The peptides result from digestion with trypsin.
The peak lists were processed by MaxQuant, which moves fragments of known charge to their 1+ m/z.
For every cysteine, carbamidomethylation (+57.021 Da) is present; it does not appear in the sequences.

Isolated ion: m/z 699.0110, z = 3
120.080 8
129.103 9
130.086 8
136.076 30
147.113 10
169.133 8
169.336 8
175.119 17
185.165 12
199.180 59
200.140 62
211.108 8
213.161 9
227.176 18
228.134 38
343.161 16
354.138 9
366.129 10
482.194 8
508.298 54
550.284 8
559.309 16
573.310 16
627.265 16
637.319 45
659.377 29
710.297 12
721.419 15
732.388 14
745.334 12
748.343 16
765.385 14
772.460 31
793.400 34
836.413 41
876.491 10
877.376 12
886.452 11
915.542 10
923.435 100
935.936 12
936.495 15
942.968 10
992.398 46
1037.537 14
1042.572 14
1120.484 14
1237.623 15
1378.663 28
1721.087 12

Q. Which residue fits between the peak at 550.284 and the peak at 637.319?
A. It works out to 87.035, which fits serine (S) (residue mass 87.032).

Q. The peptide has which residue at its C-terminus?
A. Lysine, i.e. K.

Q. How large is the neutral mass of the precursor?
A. Taking the proton mass 1.00728 off the m/z and then multiplying by 3 gives 2094.011 Da.

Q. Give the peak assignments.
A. 129.103 (y1-H2O+); 130.086 (y1-NH3+); 147.113 (y1+); 200.140 (a2+); 211.108 (b2-NH3+); 228.134 (b2+); 343.161 (b3+); 550.284 (y5+); 637.319 (y6+); 745.334 (b7+); 748.343 (y7-NH3+); 765.385 (y7+); 836.413 (y8+); 923.435 (y9+); 1237.623 (y12+)

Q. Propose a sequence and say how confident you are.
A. NLDVTDSISNLSAQSSSTQK, probability 99%

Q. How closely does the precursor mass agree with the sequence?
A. Against the calculated m/z of 699.0098, the error is +1.7 ppm.

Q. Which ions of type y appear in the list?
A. y1, y5, y6, y7, y8, y9 and y12.